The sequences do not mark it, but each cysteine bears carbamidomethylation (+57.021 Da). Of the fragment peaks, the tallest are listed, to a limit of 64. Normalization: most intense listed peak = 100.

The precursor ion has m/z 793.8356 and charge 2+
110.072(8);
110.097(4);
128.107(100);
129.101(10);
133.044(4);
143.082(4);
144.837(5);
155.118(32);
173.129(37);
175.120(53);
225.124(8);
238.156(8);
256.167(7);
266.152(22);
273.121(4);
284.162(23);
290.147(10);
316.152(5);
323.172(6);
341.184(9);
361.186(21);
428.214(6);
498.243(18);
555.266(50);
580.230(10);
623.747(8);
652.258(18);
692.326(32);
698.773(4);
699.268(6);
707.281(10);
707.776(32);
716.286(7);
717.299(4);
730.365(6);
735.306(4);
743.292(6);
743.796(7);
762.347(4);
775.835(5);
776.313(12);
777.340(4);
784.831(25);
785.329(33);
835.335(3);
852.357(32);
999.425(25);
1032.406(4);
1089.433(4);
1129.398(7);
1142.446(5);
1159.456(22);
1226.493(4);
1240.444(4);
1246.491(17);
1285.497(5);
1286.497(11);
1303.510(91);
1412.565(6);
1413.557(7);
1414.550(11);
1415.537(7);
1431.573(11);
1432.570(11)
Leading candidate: (ac)-LQGSCFCHGHADR
Confidence: 0.80
Could also be: -
Measured neutral mass: 1585.657 Da
Peak assignments:
175.120 → y1
290.147 → y2
361.186 → y3
498.243 → y4
555.266 → y5
692.326 → y6
852.357 → y7
999.425 → y8
1159.456 → y9
580.230 → y9++
1246.491 → y10
623.747 → y10++
1303.510 → y11
652.258 → y11++
1431.573 → y12
716.286 → y12++
284.162 → b2
341.184 → b3
428.214 → b4
1032.406 → b8
1089.433 → b9
1226.493 → b10
1412.565 → b12
273.121 → y2-NH3
835.335 → y7-NH3
1285.497 → y11-H2O
1286.497 → y11-NH3
1413.557 → y12-H2O
1414.550 → y12-NH3
707.281 → y12-H2O++
707.776 → y12-NH3++
266.152 → b2-H2O
323.172 → b3-H2O
717.299 → b6-H2O
128.107 → a1
256.167 → a2
784.831 → parent-H2O++
785.329 → parent-NH3++
110.072 → immonium H
133.044 → immonium C(cam)
1432.570 → y12 13C

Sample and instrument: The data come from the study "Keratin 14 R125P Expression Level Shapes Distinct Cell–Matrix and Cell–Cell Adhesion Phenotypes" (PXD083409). Source organism: Homo sapiens. Recorded for this sample: material: integrin adhesion complexes from keratinocytes; time: 72 h culture; extract: DTBP-crosslinked integrin adhesion complex isolation, in-gel trypsin digestion. The proteins were cleaved with trypsin. Acquisition was done on Q Exactive HF.